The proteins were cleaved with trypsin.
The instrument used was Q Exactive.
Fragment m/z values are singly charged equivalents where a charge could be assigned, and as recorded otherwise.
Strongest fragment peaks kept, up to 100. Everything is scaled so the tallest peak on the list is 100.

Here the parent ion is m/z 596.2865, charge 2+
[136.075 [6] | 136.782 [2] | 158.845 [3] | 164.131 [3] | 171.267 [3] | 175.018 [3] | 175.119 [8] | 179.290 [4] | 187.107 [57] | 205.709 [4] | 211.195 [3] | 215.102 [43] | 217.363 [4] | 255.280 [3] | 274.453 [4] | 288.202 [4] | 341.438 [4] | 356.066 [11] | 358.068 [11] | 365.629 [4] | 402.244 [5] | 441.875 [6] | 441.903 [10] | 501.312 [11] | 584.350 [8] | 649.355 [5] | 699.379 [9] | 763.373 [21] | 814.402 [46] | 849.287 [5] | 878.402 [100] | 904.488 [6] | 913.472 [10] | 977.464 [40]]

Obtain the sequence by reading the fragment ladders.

The 2+ precursor ion, m/z 596.2865, has neutral mass 1190.558 Da.

y series | from C-terminus | start H2O + H+ (19.018):
y1 175.119: +156.101 = R
y2 288.202: +113.083 = L/I
y3 402.244: +114.042 = N
y4 501.312: +99.068 = V
y6 763.373: +262.061 = a gap consistent with D + M(+15.99), or M + M
y7 878.402: +115.029 = D
y8 977.464: +99.062 = V
The last y ion falls 214.10 short of MH+, which corresponds to a gap consistent with D + V

Combined: (214.10 Da)VD(262.061 Da)VNLR. These steps give only the mass of each gap. L = Leu or Ile.

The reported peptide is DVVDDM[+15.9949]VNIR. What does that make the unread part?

214.10: DV, 214.095 by calculation
262.061: DM[+15.9949], 262.062 by calculation
The peptide's calculated mass is 1190.560 Da.

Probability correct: 99%
Marked peaks:
mz,ion
175.119,y1
187.107,a2
215.102,b2
288.202,y2
402.244,y3
501.312,y4
584.350,y5-CH4SO
699.379,y6-CH4SO
763.373,y6
814.402,y7-CH4SO
878.402,y7
913.472,y8-CH4SO
977.464,y8